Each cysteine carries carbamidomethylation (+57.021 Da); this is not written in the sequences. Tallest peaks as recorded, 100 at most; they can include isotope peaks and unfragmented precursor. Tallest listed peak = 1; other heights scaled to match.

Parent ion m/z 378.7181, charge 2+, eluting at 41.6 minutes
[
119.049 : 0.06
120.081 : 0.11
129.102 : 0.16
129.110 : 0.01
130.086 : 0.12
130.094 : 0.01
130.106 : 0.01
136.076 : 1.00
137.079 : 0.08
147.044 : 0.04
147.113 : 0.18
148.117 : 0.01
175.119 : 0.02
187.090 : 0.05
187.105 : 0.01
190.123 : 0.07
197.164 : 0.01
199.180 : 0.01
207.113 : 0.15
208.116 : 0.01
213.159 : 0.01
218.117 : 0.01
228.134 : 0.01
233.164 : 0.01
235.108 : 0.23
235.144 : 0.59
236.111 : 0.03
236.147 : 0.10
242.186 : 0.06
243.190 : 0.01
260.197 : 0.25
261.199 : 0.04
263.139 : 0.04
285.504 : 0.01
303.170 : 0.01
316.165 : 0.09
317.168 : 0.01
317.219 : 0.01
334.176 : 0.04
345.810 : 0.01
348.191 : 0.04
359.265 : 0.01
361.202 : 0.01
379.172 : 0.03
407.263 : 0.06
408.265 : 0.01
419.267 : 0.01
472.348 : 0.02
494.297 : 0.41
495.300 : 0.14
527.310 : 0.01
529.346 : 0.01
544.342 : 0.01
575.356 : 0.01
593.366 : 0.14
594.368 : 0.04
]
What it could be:
* YVSFLK - 99%
Modifications: none | Calculated mass: 755.4218 Da | Mass error: -0.2 ppm | Source protein: A-kinase anchor protein 1, mitochondrial (AKAP1, Q92667) | Protein positions: 629-634 | Protein's organism: Homo sapiens | Order taken from the database: none
Fragment assignments:
147.113: y1
260.197: y2
407.263: y3
494.297: y4
593.366: y5
263.139: b2
129.102: y1-H2O
130.086: y1-NH3
242.186: y2-H2O
575.356: y5-H2O
235.144: a2
207.113: SF-CO internal
235.108: SF internal
316.165: VSF-H2O internal
334.176: VSF internal
348.191: SFL internal
120.081: imm(F)
136.076: imm(Y)
137.079: imm(Y) isotope
148.117: y1 isotope
208.116: SF-CO internal isotope
236.111: SF internal isotope
236.147: a2 isotope
243.190: y2-H2O isotope
261.199: y2 isotope
317.168: VSF-H2O internal isotope
408.265: y3 isotope
495.300: y4 isotope
594.368: y5 isotope

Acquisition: Sample: Homo sapiens. Digestion: trypsin. The data were collected using HCD fragmentation.